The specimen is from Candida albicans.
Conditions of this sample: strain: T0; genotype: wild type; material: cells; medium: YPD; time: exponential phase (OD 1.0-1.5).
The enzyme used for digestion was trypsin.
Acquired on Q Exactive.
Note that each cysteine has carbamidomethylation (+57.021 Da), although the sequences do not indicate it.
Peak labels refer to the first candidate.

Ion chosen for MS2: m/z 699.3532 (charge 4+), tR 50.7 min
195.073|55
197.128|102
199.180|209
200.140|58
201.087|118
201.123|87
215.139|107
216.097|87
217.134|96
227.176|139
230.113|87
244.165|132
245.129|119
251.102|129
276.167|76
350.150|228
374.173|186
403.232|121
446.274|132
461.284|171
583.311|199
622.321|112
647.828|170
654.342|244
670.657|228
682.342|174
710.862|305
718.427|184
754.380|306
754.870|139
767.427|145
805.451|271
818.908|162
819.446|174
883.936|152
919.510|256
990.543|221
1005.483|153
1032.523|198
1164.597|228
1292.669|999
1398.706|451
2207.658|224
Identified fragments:
y4 461.284
y7 718.427
y8 805.451
y8++ 403.232
y9 919.510
y10 990.543
y12 1164.597
y14 1292.669
y15++ 682.342
y16++ 710.862
y17++ 754.380
y18++ 818.908
y21++ 1005.483
y21+++ 670.657
b2 227.176
b7-H2O 654.342
b8-H2O 767.427
a2 199.180
int AE 201.087
int SL 201.123
int SGA 216.097
int PF-CO 217.134
int PF 245.129
int PFE 374.173
Assignment: LLAETGSLPFEESGAGASSANSGSIGTKR, 90%
Mods: none
Mass error: +2.0 ppm
Intensity explained: 64%
Taxon: Candida albicans
Measured neutral mass: 2793.384 Da